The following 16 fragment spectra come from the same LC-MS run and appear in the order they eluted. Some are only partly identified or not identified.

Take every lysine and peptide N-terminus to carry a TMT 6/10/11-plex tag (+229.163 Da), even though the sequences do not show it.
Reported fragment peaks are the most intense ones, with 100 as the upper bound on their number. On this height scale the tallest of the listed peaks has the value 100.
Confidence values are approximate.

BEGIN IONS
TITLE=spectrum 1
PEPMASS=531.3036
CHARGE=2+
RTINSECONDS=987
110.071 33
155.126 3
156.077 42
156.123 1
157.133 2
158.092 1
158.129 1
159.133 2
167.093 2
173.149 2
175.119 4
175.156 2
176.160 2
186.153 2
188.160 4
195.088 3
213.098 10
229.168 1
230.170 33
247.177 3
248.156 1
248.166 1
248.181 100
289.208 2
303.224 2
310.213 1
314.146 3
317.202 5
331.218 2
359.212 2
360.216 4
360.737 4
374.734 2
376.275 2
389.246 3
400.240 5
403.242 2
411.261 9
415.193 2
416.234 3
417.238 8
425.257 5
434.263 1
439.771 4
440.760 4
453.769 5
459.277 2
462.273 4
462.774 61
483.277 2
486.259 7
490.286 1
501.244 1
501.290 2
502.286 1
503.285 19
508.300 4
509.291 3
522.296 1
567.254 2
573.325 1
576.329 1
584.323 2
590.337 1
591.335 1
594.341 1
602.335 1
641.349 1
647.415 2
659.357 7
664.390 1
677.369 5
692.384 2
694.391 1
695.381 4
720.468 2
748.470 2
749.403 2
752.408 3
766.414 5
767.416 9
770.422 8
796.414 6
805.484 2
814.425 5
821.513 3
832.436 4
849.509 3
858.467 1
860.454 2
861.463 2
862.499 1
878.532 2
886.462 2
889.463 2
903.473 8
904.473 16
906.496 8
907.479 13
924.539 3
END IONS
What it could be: no peptide assigned
Neutral mass: 1060.593 Da

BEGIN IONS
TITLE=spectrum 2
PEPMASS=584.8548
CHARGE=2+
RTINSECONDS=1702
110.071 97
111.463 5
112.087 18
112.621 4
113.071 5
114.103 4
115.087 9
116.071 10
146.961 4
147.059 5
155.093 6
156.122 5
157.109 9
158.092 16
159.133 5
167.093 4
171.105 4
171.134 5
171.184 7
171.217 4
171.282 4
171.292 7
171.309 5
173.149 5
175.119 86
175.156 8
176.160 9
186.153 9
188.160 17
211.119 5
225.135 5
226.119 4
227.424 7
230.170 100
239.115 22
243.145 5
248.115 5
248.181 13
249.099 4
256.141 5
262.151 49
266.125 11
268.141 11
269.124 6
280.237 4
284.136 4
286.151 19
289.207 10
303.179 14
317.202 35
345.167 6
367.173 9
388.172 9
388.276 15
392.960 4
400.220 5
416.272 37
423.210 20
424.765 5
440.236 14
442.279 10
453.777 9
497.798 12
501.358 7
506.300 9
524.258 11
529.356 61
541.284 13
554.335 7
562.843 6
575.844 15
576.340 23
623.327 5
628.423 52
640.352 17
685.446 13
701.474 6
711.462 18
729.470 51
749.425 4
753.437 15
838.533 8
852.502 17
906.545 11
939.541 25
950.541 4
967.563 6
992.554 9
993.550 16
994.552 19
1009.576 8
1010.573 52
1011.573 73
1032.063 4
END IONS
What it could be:
  SVLVTHQR (prob. 0.98)
Monoisotopic mass: 1167.6927 Da; Neutral mass: 1167.695 Da
Fragment matches: y1 = 175.119; y2 = 303.179; y3 = 440.236; y4 = 541.284; y5 = 640.352; y6 = 753.437; y7 = 852.502; b1 = 317.202; b2 = 416.272; b3 = 529.356; b4 = 628.423; b5 = 729.470; b7++ = 497.798; y1-H2O = 157.109; y1-NH3 = 158.092; y2-NH3 = 286.151; y3-NH3 = 423.210; y4-NH3 = 524.258; y5-NH3 = 623.327; b5-H2O = 711.462; b6-H2O++ = 424.765; a1 = 289.207; a2 = 388.276; a3 = 501.358; a5 = 701.474; p-H2O++ = 575.844; p-NH3++ = 576.340; internal TH-CO = 211.119; internal TH = 239.115; internal HQ = 266.125; internal THQ = 367.173; imm(H) = 110.071; imm(R-NH3) = 112.087; intact tag = 230.170

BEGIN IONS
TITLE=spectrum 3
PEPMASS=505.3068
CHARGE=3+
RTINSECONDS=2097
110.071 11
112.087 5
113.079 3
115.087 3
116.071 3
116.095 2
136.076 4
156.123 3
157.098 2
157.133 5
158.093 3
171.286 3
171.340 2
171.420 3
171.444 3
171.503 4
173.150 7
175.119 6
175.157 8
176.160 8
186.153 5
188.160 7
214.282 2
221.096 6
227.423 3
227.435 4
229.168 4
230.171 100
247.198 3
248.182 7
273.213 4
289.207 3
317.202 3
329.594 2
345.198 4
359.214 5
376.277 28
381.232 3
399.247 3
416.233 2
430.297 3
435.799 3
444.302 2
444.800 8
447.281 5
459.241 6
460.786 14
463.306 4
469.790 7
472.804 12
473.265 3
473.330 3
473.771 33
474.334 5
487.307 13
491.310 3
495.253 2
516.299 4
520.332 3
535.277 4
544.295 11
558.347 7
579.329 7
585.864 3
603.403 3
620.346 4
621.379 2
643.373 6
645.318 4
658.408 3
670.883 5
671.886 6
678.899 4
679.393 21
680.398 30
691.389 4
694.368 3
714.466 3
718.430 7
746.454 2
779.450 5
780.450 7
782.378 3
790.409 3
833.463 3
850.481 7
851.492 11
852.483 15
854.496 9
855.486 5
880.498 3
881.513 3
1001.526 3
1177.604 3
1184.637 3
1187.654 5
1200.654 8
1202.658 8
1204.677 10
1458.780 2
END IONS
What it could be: unidentified
Neutral mass: 1512.899 Da

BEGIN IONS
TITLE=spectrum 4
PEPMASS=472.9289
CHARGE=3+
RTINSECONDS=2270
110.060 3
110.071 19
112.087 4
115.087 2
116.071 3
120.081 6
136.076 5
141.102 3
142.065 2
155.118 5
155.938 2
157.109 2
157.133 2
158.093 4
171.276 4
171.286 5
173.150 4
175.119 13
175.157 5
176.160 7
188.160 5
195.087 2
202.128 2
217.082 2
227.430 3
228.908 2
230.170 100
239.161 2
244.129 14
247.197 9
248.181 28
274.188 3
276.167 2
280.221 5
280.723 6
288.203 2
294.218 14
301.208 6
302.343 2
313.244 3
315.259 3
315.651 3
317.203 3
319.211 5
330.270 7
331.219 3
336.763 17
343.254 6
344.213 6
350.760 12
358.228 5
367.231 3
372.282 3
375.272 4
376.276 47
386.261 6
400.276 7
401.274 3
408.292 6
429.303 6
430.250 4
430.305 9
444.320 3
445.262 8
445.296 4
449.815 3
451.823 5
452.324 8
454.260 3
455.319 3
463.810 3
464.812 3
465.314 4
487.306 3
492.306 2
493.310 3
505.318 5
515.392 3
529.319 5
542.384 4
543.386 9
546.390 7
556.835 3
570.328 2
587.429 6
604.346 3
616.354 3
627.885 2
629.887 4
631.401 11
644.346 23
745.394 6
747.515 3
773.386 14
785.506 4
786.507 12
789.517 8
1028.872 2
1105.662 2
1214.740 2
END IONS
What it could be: no reliable match
Neutral mass: 1415.765 Da

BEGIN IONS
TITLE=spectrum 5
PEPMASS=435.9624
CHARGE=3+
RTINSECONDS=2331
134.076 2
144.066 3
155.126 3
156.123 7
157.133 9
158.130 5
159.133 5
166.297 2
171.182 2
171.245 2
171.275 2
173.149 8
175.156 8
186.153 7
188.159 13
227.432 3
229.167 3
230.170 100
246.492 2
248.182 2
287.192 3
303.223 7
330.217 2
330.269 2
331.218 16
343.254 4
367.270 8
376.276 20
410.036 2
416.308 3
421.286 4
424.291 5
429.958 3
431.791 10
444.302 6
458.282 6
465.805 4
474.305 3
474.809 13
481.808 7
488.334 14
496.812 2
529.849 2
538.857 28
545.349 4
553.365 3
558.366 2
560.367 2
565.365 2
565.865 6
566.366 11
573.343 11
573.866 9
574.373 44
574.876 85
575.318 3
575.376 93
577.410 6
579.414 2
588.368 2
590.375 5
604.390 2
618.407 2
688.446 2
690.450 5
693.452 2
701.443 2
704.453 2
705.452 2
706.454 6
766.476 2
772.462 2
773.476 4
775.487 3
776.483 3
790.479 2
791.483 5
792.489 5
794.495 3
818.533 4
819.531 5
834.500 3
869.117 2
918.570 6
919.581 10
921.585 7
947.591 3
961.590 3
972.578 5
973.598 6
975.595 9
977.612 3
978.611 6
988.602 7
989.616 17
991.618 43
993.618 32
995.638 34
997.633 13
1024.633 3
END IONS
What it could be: unknown
Neutral mass: 1304.865 Da

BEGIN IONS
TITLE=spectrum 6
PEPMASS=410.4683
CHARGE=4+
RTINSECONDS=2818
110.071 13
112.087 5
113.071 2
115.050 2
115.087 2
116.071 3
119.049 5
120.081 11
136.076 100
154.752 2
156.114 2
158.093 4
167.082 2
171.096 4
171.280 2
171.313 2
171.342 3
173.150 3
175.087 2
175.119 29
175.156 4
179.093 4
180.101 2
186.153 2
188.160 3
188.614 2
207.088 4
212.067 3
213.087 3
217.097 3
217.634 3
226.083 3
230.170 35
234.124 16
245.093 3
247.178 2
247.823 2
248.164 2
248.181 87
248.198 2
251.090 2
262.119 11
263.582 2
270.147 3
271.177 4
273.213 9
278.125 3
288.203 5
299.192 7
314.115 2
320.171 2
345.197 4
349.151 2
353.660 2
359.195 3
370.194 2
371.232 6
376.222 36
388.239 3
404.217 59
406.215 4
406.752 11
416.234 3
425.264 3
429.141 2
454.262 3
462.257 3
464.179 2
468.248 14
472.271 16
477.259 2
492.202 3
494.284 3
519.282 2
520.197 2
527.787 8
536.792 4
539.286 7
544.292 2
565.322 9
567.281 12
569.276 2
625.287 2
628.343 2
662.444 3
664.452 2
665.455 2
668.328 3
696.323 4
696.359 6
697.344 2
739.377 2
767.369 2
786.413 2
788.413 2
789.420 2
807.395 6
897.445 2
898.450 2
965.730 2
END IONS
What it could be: no confident match
Neutral mass: 1637.844 Da

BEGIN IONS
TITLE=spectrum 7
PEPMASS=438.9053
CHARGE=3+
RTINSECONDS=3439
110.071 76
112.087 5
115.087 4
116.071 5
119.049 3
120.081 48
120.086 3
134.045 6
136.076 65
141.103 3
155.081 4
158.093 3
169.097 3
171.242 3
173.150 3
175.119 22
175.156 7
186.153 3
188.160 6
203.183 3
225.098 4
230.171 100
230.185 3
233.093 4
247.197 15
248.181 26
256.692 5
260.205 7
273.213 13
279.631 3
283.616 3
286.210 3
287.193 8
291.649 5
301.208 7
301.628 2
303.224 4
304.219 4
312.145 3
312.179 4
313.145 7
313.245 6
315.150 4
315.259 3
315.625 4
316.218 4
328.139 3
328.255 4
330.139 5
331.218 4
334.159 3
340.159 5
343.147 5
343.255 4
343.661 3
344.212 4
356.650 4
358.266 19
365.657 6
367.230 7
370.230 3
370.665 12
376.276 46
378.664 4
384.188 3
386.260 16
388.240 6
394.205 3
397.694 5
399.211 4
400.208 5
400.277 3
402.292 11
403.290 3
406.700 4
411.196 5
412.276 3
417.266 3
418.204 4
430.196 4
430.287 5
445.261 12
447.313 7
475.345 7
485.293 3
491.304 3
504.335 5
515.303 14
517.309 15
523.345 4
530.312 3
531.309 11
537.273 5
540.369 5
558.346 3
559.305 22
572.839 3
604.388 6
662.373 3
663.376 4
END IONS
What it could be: no reliable match
Neutral mass: 1313.694 Da

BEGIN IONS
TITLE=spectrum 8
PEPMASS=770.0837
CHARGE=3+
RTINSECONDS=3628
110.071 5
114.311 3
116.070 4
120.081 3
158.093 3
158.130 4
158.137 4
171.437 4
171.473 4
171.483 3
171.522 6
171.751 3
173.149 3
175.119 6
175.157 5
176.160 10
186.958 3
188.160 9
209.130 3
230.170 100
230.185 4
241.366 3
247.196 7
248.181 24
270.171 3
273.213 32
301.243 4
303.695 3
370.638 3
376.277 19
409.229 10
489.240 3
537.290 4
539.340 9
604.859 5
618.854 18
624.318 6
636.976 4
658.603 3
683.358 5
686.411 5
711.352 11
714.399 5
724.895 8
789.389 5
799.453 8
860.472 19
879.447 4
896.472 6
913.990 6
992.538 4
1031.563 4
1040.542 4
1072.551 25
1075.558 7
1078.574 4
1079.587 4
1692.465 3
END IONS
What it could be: not identified
Neutral mass: 2307.229 Da

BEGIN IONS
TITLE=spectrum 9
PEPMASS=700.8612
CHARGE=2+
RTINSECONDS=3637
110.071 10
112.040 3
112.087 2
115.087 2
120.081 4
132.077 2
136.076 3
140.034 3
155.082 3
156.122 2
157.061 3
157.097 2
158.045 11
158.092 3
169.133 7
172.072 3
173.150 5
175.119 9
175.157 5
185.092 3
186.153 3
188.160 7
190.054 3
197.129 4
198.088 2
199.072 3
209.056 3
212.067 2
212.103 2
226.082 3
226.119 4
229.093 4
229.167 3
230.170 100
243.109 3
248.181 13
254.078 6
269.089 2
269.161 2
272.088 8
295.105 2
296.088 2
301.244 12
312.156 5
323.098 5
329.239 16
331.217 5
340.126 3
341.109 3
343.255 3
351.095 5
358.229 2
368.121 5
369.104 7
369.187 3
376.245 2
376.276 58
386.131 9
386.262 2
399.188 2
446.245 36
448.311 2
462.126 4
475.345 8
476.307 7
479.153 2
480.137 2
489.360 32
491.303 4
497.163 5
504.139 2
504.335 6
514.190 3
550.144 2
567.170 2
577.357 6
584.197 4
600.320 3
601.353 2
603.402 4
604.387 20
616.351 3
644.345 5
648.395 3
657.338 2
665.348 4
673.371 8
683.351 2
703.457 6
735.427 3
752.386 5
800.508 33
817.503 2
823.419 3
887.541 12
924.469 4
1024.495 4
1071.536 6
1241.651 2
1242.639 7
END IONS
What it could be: unidentified
Neutral mass: 1399.708 Da

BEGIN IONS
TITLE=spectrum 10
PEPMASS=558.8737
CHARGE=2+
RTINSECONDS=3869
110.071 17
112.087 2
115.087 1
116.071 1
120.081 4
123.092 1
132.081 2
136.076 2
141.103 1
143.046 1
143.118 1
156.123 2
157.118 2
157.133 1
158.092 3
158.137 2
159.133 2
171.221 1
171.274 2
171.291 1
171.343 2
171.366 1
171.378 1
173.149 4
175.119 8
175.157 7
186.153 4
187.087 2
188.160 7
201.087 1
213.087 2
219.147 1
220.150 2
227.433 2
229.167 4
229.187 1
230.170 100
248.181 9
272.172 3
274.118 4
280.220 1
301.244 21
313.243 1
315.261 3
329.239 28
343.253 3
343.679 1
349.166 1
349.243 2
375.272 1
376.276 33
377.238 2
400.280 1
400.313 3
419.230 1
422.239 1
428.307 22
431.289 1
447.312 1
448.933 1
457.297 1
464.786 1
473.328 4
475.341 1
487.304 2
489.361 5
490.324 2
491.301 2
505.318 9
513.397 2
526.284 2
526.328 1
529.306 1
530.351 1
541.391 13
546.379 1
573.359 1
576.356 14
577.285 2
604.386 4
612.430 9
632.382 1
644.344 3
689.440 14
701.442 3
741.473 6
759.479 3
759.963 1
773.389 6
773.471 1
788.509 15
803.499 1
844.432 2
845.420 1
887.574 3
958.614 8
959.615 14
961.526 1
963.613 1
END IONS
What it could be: no peptide assigned
Neutral mass: 1115.733 Da

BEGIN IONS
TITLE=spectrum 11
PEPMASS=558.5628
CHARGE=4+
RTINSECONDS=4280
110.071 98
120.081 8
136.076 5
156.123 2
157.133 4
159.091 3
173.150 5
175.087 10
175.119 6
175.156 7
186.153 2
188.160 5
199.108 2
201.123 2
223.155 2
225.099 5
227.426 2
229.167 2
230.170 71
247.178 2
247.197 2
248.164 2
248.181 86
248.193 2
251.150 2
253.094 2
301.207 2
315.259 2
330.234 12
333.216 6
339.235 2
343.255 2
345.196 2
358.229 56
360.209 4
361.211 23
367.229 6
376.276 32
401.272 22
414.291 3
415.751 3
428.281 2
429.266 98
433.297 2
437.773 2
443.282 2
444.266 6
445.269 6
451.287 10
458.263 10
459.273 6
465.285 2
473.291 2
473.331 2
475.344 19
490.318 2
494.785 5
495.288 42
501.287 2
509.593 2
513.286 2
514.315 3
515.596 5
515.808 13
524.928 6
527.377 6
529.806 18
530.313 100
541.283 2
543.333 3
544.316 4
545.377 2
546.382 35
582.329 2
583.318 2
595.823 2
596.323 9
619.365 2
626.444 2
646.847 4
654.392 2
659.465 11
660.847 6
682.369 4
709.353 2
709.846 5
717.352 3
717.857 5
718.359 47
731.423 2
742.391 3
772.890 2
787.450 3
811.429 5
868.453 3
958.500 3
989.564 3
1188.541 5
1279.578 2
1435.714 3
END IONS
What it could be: no confident match
Neutral mass: 2230.222 Da

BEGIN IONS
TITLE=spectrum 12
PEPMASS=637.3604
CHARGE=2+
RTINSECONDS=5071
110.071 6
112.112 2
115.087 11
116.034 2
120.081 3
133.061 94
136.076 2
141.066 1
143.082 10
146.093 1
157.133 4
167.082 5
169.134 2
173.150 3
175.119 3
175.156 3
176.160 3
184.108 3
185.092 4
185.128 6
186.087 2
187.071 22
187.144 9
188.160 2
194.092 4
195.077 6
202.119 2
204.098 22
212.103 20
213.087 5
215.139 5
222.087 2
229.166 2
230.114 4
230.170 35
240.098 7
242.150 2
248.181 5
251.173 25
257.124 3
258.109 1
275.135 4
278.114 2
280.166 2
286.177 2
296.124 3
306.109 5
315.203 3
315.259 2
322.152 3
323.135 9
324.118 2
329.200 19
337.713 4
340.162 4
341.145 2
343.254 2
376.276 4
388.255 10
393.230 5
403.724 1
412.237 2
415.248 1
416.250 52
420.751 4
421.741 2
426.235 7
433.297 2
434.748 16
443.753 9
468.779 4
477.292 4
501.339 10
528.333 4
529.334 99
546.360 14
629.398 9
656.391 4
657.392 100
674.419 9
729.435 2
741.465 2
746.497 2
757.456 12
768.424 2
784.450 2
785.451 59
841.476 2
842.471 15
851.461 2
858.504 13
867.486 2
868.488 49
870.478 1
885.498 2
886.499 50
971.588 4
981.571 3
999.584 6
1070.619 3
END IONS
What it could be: no confident match
Neutral mass: 1272.706 Da

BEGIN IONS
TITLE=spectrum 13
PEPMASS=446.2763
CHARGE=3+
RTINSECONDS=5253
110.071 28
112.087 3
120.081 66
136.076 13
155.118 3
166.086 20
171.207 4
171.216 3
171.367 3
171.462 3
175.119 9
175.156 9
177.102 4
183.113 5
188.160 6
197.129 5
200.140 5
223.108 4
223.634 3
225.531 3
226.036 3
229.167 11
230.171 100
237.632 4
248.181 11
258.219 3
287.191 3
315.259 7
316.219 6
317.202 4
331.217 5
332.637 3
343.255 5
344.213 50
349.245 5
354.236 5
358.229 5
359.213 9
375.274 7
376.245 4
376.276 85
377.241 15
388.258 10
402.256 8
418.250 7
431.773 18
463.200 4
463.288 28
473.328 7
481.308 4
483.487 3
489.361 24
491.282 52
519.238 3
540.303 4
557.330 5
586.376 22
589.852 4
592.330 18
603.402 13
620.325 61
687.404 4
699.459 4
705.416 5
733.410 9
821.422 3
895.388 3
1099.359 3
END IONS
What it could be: unknown
Neutral mass: 1335.807 Da

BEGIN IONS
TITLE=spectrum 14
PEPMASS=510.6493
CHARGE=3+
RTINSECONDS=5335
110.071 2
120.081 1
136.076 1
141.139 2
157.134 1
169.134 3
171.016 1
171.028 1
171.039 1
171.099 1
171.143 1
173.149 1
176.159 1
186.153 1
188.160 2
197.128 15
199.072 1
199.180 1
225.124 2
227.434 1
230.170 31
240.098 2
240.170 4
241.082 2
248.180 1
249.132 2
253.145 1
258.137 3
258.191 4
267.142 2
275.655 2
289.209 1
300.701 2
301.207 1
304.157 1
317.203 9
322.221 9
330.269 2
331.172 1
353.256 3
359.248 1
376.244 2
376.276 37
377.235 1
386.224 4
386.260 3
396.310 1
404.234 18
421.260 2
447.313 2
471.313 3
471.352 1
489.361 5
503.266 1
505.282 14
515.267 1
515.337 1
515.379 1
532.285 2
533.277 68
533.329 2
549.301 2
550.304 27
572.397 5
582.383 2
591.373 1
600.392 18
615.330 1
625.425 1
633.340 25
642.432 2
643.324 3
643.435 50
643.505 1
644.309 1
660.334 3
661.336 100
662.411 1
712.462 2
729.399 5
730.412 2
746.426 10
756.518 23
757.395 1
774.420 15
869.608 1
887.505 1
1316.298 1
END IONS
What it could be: unassigned
Neutral mass: 1528.926 Da

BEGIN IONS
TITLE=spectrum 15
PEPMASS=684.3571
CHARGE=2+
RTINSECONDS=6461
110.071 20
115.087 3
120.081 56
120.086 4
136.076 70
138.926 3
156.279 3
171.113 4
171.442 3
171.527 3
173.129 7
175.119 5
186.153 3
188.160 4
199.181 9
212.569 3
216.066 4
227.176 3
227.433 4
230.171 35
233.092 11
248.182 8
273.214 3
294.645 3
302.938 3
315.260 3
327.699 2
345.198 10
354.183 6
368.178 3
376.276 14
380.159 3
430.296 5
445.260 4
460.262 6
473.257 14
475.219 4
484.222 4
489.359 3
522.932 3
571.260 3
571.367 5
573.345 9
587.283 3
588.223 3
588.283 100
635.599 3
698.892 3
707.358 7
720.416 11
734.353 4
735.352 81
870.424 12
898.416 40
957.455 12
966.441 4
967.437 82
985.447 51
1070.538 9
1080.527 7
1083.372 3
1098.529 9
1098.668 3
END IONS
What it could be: no peptide assigned
Neutral mass: 1366.700 Da

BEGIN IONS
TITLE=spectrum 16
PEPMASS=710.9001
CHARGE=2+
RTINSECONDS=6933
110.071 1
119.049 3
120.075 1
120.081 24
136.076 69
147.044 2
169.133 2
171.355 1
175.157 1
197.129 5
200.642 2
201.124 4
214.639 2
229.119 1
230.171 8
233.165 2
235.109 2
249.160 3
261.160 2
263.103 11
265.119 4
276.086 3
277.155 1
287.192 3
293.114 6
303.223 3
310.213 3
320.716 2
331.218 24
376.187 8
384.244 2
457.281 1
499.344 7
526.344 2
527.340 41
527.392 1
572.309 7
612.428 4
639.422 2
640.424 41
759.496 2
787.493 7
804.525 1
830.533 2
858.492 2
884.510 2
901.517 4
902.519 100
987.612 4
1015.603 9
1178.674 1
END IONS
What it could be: no confident match
Neutral mass: 1419.786 Da

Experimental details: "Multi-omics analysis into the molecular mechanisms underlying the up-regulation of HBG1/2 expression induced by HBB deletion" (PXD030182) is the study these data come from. The sample derives from Homo sapiens. The study asks how homozygous knockout of HBB in the human erythroid progenitor cell line HUDEP2 leads to up-regulation of HBG1/2 (fetal globin). Wild-type and HBB-knockout cells (three biological replicates each) were compared by ATAC-seq, RNA-seq, TMT-labelled proteomics and TiO2-enriched phosphoproteomics. The protease here was trypsin. Spectra from LTQ Orbitrap, fragmentation method HCD.